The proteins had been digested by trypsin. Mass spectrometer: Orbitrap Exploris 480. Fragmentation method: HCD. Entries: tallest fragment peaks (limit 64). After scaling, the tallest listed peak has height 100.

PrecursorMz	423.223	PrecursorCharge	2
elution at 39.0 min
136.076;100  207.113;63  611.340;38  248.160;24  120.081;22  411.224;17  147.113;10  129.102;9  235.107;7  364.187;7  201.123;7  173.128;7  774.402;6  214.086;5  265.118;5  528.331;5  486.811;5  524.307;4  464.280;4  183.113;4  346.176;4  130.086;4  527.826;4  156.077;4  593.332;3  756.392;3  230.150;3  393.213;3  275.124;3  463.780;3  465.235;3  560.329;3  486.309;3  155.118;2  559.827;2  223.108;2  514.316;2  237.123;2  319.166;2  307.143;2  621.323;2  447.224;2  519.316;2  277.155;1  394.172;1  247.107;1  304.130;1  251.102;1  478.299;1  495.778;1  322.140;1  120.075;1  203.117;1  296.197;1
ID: AYSLYTK - confident
Modifications: none
Formula: C40H60N8O12
Bond coverage: 6 of 6
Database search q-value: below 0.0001
Precursor neutral mass: 844.431 Da
Stretches of unproven order: none
Fragment ions: 129.102 = y1-H2O, 130.086 = y1-NH3, 136.076 = immonium Y, 147.113 = y1, 173.128 = internal SL-CO, 183.113 = internal SL-H2O, 201.123 = internal SL, 207.113 = a2, 223.108 = internal YS-CO, 230.150 = y2-H2O, 235.107 = b2, 237.123 = internal YT-CO, 247.107 = internal YT-H2O, 248.160 = y2, 251.102 = internal YS, 265.118 = internal YT, 277.155 = internal LY, 304.130 = b3-H2O, 322.140 = b3, 346.176 = internal YSL-H2O, 364.187 = internal YSL, 393.213 = y3-H2O, 411.224 = y3, 465.235 = internal SLYT, 524.307 = y4, 593.332 = y5-H2O, 611.340 = y5, 756.392 = y6-H2O, 774.402 = y6